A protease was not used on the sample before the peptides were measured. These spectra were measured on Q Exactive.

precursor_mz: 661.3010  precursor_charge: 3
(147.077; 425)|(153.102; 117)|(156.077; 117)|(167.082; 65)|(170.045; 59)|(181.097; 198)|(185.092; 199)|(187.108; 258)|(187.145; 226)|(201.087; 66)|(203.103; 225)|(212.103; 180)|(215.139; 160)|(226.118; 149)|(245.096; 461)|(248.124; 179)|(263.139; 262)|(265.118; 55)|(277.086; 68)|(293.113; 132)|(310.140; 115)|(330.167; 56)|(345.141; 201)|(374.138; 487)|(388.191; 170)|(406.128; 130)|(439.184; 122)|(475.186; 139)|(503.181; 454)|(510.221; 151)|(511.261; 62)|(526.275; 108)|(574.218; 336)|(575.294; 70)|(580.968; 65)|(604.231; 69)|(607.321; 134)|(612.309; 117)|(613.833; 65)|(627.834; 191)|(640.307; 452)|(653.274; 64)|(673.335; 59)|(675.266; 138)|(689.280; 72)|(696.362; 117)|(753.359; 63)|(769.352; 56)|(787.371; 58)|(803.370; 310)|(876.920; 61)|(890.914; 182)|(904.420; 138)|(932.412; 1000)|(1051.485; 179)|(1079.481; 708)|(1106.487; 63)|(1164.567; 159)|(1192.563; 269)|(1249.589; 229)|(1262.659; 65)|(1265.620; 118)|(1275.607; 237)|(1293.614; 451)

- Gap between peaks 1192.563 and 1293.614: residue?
  The step is 101.051; threonine (T) has residue mass 101.048 and matches it.

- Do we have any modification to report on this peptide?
  Yes, modified as follows: oxidation on M13.

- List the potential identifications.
  - GPRAEEYEFLTPM[Oxidation]EEAP [0.99]

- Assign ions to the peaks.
  187.108  y2
374.138  int(PM[Oxidation]E)
406.128  int(M[Oxidation]EE)
475.186  int(TPM[Oxidation]E)
503.181  int(PM[Oxidation]EE)
511.261  b5
574.218  y5-H2O
612.309  a6
640.307  b6
689.280  y6
769.352  b13++
803.370  b7
904.420  a8
932.412  b8
1051.485  a9
1079.481  b9
1164.567  a10
1192.563  b10
1265.620  a11
1275.607  b11-H2O
1293.614  b11

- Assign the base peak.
  That peak, m/z 932.412, is b8: the first 8 residues (GPRAEEYE), charge 1+.

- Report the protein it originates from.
  Rho GDP-dissociation inhibitor 1 (Arhgdia, Q99PT1, Mus musculus), residues 150 to 166.